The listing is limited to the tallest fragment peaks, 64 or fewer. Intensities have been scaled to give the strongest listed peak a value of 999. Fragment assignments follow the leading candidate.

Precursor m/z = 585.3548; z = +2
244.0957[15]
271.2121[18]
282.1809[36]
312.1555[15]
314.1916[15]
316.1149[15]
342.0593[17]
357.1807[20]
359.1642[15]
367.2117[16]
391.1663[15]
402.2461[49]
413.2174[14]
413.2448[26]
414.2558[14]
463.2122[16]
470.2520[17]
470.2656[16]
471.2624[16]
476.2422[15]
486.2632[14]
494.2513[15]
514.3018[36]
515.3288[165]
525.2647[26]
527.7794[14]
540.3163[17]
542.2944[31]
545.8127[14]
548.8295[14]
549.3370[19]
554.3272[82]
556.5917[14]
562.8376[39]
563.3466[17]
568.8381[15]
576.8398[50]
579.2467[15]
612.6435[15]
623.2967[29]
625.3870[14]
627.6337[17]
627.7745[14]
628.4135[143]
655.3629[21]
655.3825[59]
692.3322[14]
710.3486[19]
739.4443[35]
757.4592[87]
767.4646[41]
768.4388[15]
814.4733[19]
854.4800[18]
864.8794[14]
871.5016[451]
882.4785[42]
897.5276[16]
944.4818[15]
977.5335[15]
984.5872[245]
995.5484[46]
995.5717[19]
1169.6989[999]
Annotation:
- 402.2461: y3 +QVR
- 515.3288: y4 +L
- 628.4135: y5 +I
- 757.4592: y6 +E
- 871.5016: y7 +N
- 984.5872: y8 +L
- 413.2448: b3 +K(cam)LN
- 542.2944: b4 +E
- 655.3825: b5 +I
- 739.4443: y6-H2O
- 854.4800: y7-NH3
- 282.1809: b2-NH3
- 525.2647: b4-NH3
- 271.2121: a2
- 514.3018: a4
- 576.8398: precursor-NH3^2+
- 1169.6989: precursor
Call: K(cam)LNEILQVR
Estimated probability: 45%
Runners-up: (cam)-KLNEILQVR (40%)
Protein match: Eukaryotic translation initiation factor 3 subunit C (Eif3c, Q8R1B4)
Taxon: Mus musculus

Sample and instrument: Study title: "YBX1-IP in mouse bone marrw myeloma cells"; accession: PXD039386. Source species: Mus musculus. Recorded for this sample: material: bone marrow myeloma cells; treatment: immunoprecipitation with anti-YBX1 antibody; extract: YBX1 immunoprecipitate, in-gel trypsin digest. Digestion enzyme: trypsin. Tandem mass spectra were obtained on Q Exactive HF by means of CID fragmentation.